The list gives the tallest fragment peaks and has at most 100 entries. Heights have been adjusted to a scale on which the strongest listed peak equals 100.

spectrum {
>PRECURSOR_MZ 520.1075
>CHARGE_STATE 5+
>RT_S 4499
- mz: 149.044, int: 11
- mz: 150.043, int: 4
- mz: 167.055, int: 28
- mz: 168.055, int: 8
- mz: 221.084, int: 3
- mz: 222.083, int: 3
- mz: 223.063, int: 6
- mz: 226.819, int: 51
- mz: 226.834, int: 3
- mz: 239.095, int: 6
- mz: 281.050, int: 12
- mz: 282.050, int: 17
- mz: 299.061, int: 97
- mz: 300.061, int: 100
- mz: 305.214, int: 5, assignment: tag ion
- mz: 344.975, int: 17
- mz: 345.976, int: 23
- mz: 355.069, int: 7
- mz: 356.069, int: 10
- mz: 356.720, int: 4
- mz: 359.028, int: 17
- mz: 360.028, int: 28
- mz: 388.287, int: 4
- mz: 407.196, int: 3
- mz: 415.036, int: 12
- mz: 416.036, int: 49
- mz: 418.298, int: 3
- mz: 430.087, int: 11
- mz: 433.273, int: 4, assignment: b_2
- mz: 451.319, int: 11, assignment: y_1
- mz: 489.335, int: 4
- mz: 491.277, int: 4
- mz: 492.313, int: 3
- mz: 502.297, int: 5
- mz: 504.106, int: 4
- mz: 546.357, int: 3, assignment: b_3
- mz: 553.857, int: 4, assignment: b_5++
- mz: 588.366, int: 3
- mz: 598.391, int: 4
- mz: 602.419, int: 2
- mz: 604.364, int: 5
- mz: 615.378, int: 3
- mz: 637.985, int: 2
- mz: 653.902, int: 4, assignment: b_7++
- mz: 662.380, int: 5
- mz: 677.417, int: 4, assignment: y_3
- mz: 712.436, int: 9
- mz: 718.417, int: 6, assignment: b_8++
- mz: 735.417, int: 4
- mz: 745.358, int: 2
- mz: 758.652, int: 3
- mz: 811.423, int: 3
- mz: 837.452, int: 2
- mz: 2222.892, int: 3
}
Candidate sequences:
1) (+304.21)-GAIQK(+304.21)AEEIVASNPEK(+304.21) (confidence 0.90)
Formula: C96[13C]21H197N23[15N]6O35; Calculated mass: 2595.5054 Da; Explained intensity: 7%; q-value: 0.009; Neutral mass: 2595.501 Da; Order not shown by the fragments: G1-A2, Q4-K5, A6-E7, I9-N13, P14-E15
Likely co-fragmented peptide: (+304.21)-LTSENPIDLVR (3+), giving y_4 = 502.30; y_5 = 615.38; y_6 = 712.44; b_4 = 735.42

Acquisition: Proteolysis was carried out with trypsin. Source instrument: Orbitrap Fusion Lumos.